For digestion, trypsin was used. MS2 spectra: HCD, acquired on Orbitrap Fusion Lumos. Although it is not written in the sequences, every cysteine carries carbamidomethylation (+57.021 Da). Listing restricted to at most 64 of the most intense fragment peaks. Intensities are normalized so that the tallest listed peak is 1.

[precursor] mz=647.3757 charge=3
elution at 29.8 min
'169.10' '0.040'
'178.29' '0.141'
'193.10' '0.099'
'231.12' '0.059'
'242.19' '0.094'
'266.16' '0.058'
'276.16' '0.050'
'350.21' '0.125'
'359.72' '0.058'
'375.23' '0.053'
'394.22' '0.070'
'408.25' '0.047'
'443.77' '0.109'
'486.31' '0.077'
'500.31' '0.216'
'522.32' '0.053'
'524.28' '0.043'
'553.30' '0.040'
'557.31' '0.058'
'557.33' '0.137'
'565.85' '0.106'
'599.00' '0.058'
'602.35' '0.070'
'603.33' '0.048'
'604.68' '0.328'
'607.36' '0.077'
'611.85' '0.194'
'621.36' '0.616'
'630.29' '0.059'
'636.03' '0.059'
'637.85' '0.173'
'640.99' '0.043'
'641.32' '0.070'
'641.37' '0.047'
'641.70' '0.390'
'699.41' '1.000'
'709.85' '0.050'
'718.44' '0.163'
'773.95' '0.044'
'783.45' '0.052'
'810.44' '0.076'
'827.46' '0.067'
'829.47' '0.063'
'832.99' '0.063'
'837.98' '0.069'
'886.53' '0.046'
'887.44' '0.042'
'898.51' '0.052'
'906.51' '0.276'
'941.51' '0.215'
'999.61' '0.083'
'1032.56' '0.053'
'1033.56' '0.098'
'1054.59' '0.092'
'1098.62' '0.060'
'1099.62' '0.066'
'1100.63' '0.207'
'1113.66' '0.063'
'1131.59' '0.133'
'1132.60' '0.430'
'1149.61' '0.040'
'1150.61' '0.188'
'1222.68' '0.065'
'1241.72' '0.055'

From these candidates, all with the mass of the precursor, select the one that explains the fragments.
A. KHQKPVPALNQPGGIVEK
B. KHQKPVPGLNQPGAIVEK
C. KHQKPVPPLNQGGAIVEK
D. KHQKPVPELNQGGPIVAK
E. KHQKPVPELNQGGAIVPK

Candidate A, KHQKPVPALNQPGGIVEK. How many b and y ions match? 29 for A, 16 for B, 15 for C, 11 for D and 11 for E.

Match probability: 99%
Peak assignments:
169.10,int. PA
266.16,b2
276.16,y2
350.21,y7^2
359.72,b6^2
375.23,y3
394.22,b3
408.25,b7^2
443.77,b8^2
500.31,b9^2
522.32,b4
524.28,int. PALNQ
553.30,int. PGGIVE
557.33,b10^2
602.35,y6
603.33,y12-NH3^2
604.68,y17^3
611.85,y12^2
621.36,b11^2
641.37,p-H2O^3
641.70,p-NH3^3
699.41,y7
718.44,b6
773.95,y15^2
783.45,b15^2
810.44,y8-NH3
827.46,y8
829.47,y16-NH3^2
832.99,b16^2
837.98,y16^2
886.53,b8
906.51,y17^2
941.51,y9
999.61,b9
1054.59,y10
1113.66,b10
1222.68,y12
1241.72,b11